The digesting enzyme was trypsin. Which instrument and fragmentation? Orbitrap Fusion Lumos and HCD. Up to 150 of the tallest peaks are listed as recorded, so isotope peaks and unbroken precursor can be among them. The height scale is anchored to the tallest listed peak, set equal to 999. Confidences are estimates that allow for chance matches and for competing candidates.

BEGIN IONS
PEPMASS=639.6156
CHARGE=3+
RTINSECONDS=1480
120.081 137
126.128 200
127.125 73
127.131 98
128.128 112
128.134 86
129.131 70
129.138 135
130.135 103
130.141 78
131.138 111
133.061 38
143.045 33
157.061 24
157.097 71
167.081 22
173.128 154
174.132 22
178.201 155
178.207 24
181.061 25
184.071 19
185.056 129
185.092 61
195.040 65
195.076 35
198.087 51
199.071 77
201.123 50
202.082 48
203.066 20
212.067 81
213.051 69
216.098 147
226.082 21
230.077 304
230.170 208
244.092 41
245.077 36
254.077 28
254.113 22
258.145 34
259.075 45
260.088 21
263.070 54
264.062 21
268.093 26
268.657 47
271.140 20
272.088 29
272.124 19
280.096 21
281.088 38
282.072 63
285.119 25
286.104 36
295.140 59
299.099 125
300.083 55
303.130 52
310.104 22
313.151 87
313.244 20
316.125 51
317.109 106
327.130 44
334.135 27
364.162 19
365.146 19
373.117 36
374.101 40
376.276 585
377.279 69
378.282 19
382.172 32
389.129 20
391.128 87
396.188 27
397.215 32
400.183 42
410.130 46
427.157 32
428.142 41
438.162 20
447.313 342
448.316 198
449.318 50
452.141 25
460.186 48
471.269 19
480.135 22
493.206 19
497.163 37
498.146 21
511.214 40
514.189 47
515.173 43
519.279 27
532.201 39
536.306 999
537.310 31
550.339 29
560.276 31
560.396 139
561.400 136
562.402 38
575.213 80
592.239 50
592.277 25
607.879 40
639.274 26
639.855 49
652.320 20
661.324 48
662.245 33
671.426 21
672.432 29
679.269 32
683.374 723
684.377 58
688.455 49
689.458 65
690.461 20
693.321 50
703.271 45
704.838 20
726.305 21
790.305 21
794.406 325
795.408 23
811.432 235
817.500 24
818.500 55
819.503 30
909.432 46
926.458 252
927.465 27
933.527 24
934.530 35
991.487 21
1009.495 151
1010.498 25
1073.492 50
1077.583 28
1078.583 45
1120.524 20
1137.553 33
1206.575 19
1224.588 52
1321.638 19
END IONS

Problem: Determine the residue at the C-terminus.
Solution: The residue is lysine (K).

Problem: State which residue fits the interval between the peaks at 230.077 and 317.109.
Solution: Between the peaks lies a gap of 87.032, matching serine (S), for which the residue mass is 87.032.

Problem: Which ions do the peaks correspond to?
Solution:
imm F: 120.08
tag reporter: 126.13
tag reporter: 127.13
tag reporter: 127.13
tag reporter: 128.13
tag reporter: 128.13
tag reporter: 129.13
tag reporter: 129.14
tag reporter: 130.14
tag reporter: 130.14
tag reporter: 131.14
int. SP-CO: 157.10
int. SP-H2O: 167.08
int. SP: 185.09
int. SQ-H2O: 198.09
a2: 202.08
b2-H2O: 212.07
b2-NH3: 213.05
int. SQ: 216.10
b2: 230.08
intact tag: 230.17
int. DQ: 244.09
int. SPS-H2O: 254.11
int. M(ox)D: 263.07
y2²⁺: 268.66
int. SPS: 272.12
int. SQS-H2O: 285.12
int. QSP-H2O: 295.14
b3-H2O: 299.10
b3-NH3: 300.08
int. SQS: 303.13
int. QSP: 313.15
b3: 317.11
y1: 376.28
y1 isotope: 377.28
y1 2nd isotope: 378.28
int. QM(ox)D: 391.13
int. SQSP: 400.18
b4-H2O: 427.16
b4-NH3: 428.14
int. PSQM(ox): 460.19
b5-H2O: 514.19
b5-NH3: 515.17
y2-NH3: 519.28
b5: 532.20
y2: 536.31
y2 isotope: 537.31
int. PSQM(ox)D: 575.21
y7-H2O²⁺: 592.28
y9-CH4SO²⁺: 661.32
y3: 683.37
y3 isotope: 684.38
y9²⁺: 693.32
int. PSQM(ox)DQ: 703.27
y4-NH3: 794.41
y4-NH3 isotope: 795.41
y4: 811.43
y5-NH3: 909.43
y5: 926.46
y5 isotope: 927.47
y6-CH4SO: 1009.50
y6-CH4SO isotope: 1010.50
y6: 1073.49
y7-CH4SO: 1137.55
y8-CH4SO: 1224.59
y9-CH4SO: 1321.64

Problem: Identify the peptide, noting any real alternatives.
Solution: DNSQSPSQM(ox)DQFC(cam)K(tmt) [high]

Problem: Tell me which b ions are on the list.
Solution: b2, b3 and b5.

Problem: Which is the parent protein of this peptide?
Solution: Ras-related protein Rab-32 (Rab32, Q9CZE3), residues 148 to 161.

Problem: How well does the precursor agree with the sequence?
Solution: Calc. m/z 639.6154, error +0.3 ppm.

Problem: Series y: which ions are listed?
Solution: y1, y2, y3, y4, y5, y6 and y9.